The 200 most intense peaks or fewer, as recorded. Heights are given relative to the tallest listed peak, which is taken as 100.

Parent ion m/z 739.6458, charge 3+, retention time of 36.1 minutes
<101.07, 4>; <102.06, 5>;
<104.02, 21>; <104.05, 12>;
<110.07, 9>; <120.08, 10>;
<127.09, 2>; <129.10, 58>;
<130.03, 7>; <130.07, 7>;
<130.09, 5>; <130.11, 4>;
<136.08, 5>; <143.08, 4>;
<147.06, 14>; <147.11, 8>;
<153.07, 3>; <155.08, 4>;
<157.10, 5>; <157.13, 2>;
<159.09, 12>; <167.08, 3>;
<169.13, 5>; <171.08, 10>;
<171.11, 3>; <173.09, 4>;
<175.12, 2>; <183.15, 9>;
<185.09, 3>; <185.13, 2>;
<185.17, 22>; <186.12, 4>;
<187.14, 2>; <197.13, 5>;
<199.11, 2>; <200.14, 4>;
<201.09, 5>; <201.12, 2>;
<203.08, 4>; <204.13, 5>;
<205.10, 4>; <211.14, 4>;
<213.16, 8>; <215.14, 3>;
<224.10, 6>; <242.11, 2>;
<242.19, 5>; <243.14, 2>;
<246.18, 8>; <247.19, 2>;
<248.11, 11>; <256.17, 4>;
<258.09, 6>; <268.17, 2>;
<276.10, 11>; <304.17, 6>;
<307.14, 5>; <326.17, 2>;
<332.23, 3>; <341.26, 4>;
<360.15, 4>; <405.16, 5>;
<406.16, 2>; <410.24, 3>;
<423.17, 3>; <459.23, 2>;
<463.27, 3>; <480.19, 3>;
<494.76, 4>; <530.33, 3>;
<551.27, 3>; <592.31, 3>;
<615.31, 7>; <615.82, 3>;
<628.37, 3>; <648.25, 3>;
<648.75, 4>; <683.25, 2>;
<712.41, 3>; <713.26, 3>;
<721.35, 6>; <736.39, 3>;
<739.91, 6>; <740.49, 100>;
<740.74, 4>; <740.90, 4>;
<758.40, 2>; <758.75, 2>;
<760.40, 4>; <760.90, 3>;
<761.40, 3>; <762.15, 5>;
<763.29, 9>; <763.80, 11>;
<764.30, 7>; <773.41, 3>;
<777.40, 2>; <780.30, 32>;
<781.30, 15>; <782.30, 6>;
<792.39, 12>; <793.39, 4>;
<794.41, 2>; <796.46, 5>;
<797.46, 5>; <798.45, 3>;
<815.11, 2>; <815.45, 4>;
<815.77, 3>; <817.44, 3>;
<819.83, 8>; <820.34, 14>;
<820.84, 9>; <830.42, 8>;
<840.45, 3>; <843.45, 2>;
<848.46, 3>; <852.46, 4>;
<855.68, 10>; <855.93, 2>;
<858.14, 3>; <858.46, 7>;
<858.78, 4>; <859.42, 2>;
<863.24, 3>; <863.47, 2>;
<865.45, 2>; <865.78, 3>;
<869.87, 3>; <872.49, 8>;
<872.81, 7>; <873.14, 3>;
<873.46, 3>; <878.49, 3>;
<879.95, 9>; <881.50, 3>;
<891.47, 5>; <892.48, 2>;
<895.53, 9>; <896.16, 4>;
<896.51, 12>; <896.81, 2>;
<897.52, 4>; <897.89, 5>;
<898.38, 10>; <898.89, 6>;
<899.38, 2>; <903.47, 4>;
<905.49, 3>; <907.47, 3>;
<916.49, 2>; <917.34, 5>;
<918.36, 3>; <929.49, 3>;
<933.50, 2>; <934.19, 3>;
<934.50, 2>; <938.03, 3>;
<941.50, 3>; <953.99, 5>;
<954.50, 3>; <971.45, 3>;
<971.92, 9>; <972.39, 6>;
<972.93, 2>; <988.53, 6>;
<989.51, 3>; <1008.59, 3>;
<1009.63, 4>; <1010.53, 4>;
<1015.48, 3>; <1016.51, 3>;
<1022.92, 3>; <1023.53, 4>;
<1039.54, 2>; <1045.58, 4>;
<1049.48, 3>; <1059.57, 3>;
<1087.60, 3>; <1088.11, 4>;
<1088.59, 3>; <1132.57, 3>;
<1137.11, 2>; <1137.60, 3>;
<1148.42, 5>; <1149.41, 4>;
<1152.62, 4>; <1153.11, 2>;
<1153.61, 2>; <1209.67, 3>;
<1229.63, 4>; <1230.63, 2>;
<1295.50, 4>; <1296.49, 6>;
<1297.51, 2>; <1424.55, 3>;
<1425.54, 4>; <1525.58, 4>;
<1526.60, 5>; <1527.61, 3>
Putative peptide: C[+71.0371]TFGVLTEFCQHPGSCECGK (fair)
Fragment ions: 129.10 (y1-18) | 780.30 (y8) | 781.30 (y8 13C) | 147.06 (a1) | 820.34 (y15^2 13C) | 248.11 (a2) | 763.80 (y14^2 13C) | 276.10 (b2) | 120.08 (imm F) | 110.07 (imm H) | 820.84 (y15^2 13C2) | 763.29 (y14^2) | 147.11 (y1) | 819.83 (y15^2) | 764.30 (y14^2 13C2) | 258.09 (b2-18) | 304.17 (int. FGV) | 1296.49 (y12 13C) | 224.10 (int. PGS-18) | 1526.60 (y14 13C) | 897.89 (y17^2) | 204.13 (y2) | 405.16 (b3-18) | 1148.42 (y11) | 102.06 (imm E) | 130.09 (y1-17) | 307.14 (y3) | 1295.50 (y12) | 101.07 (imm Q) | 186.12 (y2-18) | 1525.58 (y14) | 648.75 (y12^2 13C) | 1424.55 (y13) | 480.19 (b4) | 648.25 (y12^2) | 1527.61 (y14 13C2) | 423.17 (b3) | 406.16 (b3-18 13C) | 683.25 (y7) | 1297.51 (y12 13C2) | 242.11 (int. PGS)

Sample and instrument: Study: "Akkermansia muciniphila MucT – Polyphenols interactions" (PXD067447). Derived from Akkermansia muciniphila ATCC BAA-835. Recorded for this sample: strain: MucT (ATCC BAA-835); material: cells; medium: basal medium; treatment: vehicle control; time: 21 h. Proteins were cut into peptides with trypsin. Instrument and fragmentation method: Orbitrap Exploris 480, HCD.